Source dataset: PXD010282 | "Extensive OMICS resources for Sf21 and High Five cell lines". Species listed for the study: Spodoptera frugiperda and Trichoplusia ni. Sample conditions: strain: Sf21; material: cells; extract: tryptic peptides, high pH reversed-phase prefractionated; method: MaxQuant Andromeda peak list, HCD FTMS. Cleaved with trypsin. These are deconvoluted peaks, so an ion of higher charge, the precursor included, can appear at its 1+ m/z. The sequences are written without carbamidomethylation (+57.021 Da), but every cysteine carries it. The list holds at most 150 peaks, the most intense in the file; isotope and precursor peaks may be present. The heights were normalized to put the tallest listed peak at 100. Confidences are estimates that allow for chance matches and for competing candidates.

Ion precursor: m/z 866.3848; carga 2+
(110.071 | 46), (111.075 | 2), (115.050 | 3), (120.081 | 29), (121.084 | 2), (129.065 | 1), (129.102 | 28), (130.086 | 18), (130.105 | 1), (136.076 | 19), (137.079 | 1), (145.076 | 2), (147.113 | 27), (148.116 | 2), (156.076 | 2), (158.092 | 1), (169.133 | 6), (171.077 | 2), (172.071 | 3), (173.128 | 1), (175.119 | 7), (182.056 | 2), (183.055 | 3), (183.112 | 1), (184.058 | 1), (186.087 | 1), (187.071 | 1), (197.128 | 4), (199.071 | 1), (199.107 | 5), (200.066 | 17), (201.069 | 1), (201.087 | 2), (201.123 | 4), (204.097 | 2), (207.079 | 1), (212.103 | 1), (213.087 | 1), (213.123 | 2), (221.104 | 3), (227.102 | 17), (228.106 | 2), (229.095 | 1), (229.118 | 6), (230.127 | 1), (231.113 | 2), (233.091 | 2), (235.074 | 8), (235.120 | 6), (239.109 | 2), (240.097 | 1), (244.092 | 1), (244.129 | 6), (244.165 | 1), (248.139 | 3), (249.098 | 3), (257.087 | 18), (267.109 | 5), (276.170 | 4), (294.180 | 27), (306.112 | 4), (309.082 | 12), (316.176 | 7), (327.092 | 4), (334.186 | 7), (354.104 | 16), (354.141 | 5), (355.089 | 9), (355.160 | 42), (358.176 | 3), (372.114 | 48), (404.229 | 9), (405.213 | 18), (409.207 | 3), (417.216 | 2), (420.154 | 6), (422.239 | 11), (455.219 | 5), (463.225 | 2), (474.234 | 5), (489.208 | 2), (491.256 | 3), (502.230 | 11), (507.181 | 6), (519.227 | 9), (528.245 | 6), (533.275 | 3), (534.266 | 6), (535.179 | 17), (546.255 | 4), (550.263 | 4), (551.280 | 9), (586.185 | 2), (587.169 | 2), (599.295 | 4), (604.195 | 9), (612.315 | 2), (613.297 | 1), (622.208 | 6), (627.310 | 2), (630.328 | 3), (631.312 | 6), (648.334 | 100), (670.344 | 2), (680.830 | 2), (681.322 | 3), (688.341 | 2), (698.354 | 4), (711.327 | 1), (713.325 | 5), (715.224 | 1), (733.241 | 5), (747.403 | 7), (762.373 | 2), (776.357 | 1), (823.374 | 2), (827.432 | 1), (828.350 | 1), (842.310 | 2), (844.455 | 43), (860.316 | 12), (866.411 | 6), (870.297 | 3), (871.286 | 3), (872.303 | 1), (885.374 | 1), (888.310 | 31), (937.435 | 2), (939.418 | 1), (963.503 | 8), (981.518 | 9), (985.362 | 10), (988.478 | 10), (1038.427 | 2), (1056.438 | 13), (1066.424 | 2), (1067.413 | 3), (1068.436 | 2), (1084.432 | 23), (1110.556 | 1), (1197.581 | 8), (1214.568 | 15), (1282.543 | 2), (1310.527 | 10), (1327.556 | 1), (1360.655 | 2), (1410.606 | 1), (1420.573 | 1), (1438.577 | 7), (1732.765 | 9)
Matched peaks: 147.11 -> y1 | 294.18 -> y2 | 422.24 -> y3 | 551.28 -> y4 | 648.33 -> y5 | 747.40 -> y6 | 844.46 -> y7 | 981.52 -> y8 | 491.26 -> y8 2+ | 1110.56 -> y9 | 1197.58 -> y10 | 599.30 -> y10 2+ | 1360.66 -> y11 | 680.83 -> y11 2+ | 200.07 -> b2 | 257.09 -> b3 | 372.11 -> b4 | 535.18 -> b5 | 622.21 -> b6 | 888.31 -> b8 | 985.36 -> b9 | 1084.43 -> b10 | 1310.53 -> b12 | 1438.58 -> b13 | 129.10 -> y1-H2O | 130.09 -> y1-NH3 | 276.17 -> y2-H2O | 404.23 -> y3-H2O | 405.21 -> y3-NH3 | 533.28 -> y4-H2O | 630.33 -> y5-H2O | 631.31 -> y5-NH3 | 827.43 -> y7-NH3 | 963.50 -> y8-H2O | 182.06 -> b2-H2O | 354.10 -> b4-H2O | 355.09 -> b4-NH3 | 604.20 -> b6-H2O | 733.24 -> b7-H2O | 870.30 -> b8-H2O | 871.29 -> b8-NH3 | 1066.42 -> b10-H2O | 1067.41 -> b10-NH3 | 1420.57 -> b13-H2O | 172.07 -> a2 | 229.10 -> a3 | 507.18 -> a5 | 860.32 -> a8 | 1056.44 -> a10 | 169.13 -> internal-PV-CO | 197.13 -> internal-PV | 199.11 -> internal-PE-CO | 227.10 -> internal-PE | 235.12 -> internal-HP | 249.10 -> internal-EH-H2O | 267.11 -> internal-EH | 334.19 -> internal-HPV | 354.14 -> internal-SEH | 355.16 -> internal-PEQ | 502.23 -> internal-PEQF | 698.35 -> internal-PVPEQF | 110.07 -> immonium H | 120.08 -> immonium F | 136.08 -> immonium Y | 111.08 -> immonium H M+1 | 121.08 -> immonium F M+1 | 130.11 -> y1-H2O M+1 | 137.08 -> immonium Y M+1 | 148.12 -> y1 M+1 | 201.07 -> b2 M+1 | 228.11 -> internal-PE M+1
Top candidate: (fo)-GNGDYSEHPVPEQFK
Probability correct: 0.90
Mods: formylation on the N-terminus; Calculated mass: 1730.7536 Da; Error: +0.8 ppm; Bonds covered: 13 of 14; Order not shown by the fragments: G1-N2